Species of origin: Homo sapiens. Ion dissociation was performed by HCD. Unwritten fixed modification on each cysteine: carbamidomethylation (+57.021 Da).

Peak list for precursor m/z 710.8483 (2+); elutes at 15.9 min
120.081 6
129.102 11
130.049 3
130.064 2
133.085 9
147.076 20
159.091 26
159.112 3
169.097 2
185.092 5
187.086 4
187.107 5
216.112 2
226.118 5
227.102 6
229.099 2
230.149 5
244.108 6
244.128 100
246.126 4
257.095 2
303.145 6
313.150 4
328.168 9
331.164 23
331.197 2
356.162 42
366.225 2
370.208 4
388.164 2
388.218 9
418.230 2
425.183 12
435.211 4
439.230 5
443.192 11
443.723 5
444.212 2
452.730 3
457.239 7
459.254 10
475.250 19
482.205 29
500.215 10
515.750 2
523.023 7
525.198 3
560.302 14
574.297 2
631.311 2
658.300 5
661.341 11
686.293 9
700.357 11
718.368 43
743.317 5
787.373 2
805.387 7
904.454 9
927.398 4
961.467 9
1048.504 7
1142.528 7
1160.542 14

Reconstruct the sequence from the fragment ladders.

The precursor at m/z 710.8483 with charge 2+ has a neutral mass of 1419.682 Da.

y series, read from the C-terminus, beginning at water plus a proton (19.018):
y1 147.076: +128.058 = Q
y2 244.128: +97.052 = P
y3 331.164: +87.036 = S
y4 459.254: +128.090 = K
y5 560.302: +101.048 = T
y6 661.341: +101.039 = T
y7 718.368: +57.027 = G
y8 904.454: +186.086 = W
y9 961.467: +57.013 = G
y10 1048.504: +87.037 = S
MH+ minus the last y ion: 372.19 = a gap, left open

These singly charged ions give only part of the sequence: (372.19 Da)SGWGTTKSPQ.

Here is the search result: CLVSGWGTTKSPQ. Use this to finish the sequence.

The gap of 372.19 is C(+57.02)LV, calculated 372.183.
Peptide mass: 1419.682 Da (calculated).

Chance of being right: 0.99
Peak assignments: y2 at 244.128, y7 at 718.368, W immonium at 159.091, y3 at 331.164, y1 at 147.076, y5 at 560.302, b11-NH3 at 1160.542, y6 at 661.341, y7-H2O at 700.357, y4 at 459.254, int(GTTK) at 388.218, y8 at 904.454, y9 at 961.467, y10 at 1048.504, int(GW) at 244.108, y2-NH3 at 227.102, int(TK) at 230.149, y2-H2O at 226.118, int(SP) at 185.092, y8-H2O++ at 443.723, int(VS) at 187.107, y3-H2O at 313.150, a2 at 246.126, y8++ at 452.730, y1-NH3 at 130.049, int(VS-CO) at 159.112, int(GW-CO) at 216.112, int(TTKS) at 418.230, y8-NH3++ at 444.212, y11++ at 574.297, int(TTK) at 331.197, int(VS-H2O) at 169.097, y10-H2O++ at 515.750